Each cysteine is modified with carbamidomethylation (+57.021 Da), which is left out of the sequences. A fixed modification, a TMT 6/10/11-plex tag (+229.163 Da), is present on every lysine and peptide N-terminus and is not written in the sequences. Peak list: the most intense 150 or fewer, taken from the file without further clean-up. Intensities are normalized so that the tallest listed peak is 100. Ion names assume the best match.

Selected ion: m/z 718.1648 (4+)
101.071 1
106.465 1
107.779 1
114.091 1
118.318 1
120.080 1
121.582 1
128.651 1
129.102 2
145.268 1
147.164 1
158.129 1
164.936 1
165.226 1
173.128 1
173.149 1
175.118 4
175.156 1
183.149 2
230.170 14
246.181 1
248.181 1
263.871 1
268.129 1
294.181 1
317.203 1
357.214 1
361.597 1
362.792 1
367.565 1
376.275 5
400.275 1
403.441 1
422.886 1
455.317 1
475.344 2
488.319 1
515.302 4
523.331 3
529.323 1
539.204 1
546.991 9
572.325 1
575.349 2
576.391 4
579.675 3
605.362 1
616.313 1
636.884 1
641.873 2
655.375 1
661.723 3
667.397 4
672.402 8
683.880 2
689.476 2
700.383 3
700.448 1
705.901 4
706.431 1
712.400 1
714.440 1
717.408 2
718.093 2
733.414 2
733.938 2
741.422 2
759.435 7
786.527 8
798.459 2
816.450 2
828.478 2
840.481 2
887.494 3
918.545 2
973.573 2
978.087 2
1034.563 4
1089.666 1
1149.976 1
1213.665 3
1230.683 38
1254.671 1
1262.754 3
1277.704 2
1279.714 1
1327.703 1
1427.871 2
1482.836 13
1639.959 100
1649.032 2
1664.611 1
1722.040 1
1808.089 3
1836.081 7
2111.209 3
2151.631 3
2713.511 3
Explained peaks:
175.118 → y(1) +R
488.319 → y(4) +TVL
575.349 → y(5) +S
672.402 → y(6) +P
759.435 → y(7) +S
887.494 → y(8) +Q
1034.563 → y(9) +F
1230.683 → y(11) +PV
616.313 → b(3) +QEE
973.573 → b(4) +K
1427.871 → b(6) +PK
714.440 → b(6)^2
1639.959 → b(8) +PD
579.675 → b(9)^3 +P
1836.081 → b(10) +V
918.545 → b(10)^2
661.723 → b(11)^3 +F
2111.209 → b(12) +Q
733.414 → b(13)^3 +S
655.375 → y(6)-17
741.422 → y(7)-18
1213.665 → y(11)-17
1327.703 → y(12)-18
1808.089 → a(10)
455.317 → internal KP
667.397 → internal PKPD
101.071 → imm. Q
120.080 → imm. F
230.170 → whole tag
Sequence: QEEKPKPDPVFQSPSTVLR
ID confidence: very high, 99%
Modified residues: only the fixed ones
Molecular formula: C121[13C]12H216N29[15N]3O37
Theoretical neutral mass: 2868.6318 Da
Error: -0.6 ppm
Bond coverage: 12 of 18
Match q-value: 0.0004
From protein: Eukaryotic translation initiation factor 4 gamma 3 (Eif4g3, Q80XI3)
Taxon: Mus musculus
Residues the ladder does not order: Q1-E3, P5-K6, P7-D8, T16-L18

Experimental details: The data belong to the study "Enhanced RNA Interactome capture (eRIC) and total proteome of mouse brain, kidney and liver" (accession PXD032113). This one is from Mus musculus. Sample conditions: strain: C57BL/6J; genotype: wild type. Digestion of the proteins employed trypsin. Instrument for these spectra: Orbitrap Fusion Lumos.